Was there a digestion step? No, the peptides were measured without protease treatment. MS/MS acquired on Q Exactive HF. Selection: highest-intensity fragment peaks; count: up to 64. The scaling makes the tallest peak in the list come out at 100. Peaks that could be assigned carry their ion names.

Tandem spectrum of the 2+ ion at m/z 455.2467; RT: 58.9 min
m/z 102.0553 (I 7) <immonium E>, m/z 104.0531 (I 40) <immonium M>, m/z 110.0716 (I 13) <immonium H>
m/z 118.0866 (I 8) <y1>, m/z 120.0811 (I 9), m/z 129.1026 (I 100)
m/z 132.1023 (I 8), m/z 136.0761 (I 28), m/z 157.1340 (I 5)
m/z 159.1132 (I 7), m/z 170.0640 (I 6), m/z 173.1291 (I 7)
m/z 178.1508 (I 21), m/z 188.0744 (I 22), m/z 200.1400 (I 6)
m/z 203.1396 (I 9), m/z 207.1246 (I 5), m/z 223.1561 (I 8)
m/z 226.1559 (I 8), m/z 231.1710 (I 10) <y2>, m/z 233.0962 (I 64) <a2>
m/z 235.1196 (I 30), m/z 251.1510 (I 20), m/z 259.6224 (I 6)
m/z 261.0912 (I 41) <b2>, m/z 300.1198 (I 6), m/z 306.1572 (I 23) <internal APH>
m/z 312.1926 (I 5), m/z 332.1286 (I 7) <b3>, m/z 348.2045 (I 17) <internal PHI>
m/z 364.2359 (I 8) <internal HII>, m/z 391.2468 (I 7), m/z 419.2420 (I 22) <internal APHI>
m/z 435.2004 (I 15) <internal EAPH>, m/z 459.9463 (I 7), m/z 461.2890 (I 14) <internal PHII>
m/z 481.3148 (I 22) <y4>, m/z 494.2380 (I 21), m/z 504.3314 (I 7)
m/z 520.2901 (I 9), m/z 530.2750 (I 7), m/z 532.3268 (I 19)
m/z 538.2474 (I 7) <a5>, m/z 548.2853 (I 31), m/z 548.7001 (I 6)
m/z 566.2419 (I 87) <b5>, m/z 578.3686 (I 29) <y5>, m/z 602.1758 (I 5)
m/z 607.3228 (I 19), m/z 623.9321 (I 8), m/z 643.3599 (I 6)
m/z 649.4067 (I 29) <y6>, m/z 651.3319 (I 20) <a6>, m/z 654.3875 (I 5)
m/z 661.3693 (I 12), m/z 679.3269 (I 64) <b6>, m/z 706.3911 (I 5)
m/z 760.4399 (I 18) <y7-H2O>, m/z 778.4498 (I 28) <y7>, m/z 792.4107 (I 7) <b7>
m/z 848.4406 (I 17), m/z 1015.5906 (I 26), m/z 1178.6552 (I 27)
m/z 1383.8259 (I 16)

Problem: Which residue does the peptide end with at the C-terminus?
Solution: Valine, V.

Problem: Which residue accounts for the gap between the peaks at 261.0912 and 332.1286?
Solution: Gap: 71.0374 | Match: alanine (A) | Residue mass: 71.0371

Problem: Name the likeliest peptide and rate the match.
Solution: MEAPHIIV (almost certain, 99%)

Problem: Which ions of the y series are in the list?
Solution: y1, y2, y4, y5, y6 and y7.

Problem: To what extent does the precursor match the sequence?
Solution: The theoretical value, m/z 455.2468, yields a relative error of -0.1 ppm.